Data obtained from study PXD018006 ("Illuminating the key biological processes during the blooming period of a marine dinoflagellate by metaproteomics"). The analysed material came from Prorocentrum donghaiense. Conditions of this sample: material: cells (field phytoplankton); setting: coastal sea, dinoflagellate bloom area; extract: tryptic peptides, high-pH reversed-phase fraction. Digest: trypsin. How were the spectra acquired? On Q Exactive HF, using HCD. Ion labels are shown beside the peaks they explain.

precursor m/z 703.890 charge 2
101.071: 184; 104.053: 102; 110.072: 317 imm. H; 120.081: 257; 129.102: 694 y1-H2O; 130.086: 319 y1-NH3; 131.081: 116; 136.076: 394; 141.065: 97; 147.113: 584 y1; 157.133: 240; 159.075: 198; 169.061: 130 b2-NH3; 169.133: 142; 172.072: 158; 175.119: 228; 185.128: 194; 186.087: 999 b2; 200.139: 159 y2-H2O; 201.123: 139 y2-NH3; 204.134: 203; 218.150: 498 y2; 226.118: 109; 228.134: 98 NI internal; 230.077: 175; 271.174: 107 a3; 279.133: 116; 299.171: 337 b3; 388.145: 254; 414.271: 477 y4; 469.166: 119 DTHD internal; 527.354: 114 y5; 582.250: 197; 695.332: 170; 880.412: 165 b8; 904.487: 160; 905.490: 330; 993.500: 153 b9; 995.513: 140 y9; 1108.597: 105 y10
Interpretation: ANILDTHDIPVAK (90%)
Mods: none
Molecular formula: C62H103N17O20
Share of listed intensity explained: 58%
Cleavages seen: 7 of 12
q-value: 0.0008